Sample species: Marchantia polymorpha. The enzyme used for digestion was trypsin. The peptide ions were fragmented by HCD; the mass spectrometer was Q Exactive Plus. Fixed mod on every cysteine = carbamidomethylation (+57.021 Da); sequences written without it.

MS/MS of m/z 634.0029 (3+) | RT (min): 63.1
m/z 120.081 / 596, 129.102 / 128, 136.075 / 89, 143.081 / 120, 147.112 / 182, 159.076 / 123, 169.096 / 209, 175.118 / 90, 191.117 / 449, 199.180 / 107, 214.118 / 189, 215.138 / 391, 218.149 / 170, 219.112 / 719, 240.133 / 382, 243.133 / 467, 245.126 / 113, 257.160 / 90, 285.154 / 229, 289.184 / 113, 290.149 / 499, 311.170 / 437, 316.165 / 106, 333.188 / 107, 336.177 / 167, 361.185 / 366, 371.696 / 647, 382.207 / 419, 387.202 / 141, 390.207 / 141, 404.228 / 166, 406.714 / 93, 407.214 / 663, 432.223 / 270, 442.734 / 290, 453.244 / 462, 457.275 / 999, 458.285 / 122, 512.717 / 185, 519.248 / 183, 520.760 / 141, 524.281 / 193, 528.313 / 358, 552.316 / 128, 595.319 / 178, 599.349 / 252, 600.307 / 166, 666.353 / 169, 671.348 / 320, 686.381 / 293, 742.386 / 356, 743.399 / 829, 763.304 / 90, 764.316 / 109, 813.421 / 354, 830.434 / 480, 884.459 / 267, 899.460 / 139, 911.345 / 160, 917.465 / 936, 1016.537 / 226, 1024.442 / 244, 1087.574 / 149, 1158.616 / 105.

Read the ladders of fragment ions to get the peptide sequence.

A precursor at m/z 634.0029 with charge 3+ means a neutral mass of 1898.987 Da.

Starting from water plus a proton (19.018), the y series reads from the C-terminus:
y1 147.112: +128.094 = K
y2 218.149: +71.037 = A
y3 289.184: +71.035 = A
y5 457.275: +168.091 = tentatively A + P, order unknown
y6 528.313: +71.038 = A
y7 599.349: +71.036 = A
y8 686.381: +87.032 = S
y9 743.399: +57.018 = G
y10 830.434: +87.035 = S
y11 917.465: +87.031 = S
y12 1016.537: +99.072 = V
y13 1087.574: +71.037 = A
y14 1158.616: +71.042 = A
The last y ion falls 741.38 short of MH+, which corresponds to a gap that this step does not resolve

b ions: N-terminus first, starting mass one proton (1.007):
b2 219.112: +218.105 = tentatively A + F, order unknown
b3 290.149: +71.037 = A
b4 361.185: +71.036 = A
b5 432.223: +71.038 = A
b7 600.307: +168.084 = tentatively A + P, order unknown
b8 671.348: +71.041 = A
b9 742.386: +71.038 = A
b10 813.421: +71.035 = A
b11 884.459: +71.038 = A

Together the steps give <218.105>AAA<168.084>AAAAVSSGSAA<168.091>AAK, with each open stretch written as its mass.

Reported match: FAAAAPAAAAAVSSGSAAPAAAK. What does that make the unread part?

The gap of 218.105 is FA, calculated 218.106.
The gap of 168.084 is PA, calculated 168.090.
The gap of 168.091 is PA, calculated 168.090.
Calculated mass 1898.985 Da; observed 1898.987 Da.

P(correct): 99%
Marked peaks: 147.112 y1, 218.149 y2, 289.184 y3, 457.275 y5, 528.313 y6, 599.349 y7, 686.381 y8, 743.399 y9, 830.434 y10, 917.465 y11, 1016.537 y12, 1087.574 y13, 1158.616 y14, 219.112 b2, 290.149 b3, 361.185 b4, 432.223 b5, 600.307 b7, 671.348 b8, 742.386 b9, 813.421 b10, 884.459 b11, 129.102 y1-H2O, 406.714 y10-H2O++, 899.460 y11-H2O, 191.117 a2, 333.188 a4, 404.228 a5, 143.081 internal AA, 159.076 internal SA, 169.096 internal AP, 214.118 internal AAA, 240.133 internal AAP, 285.154 internal AAAA, 311.170 internal AAAP, 382.207 internal PAAAA, 453.244 internal PAAAAA, 120.081 immonium F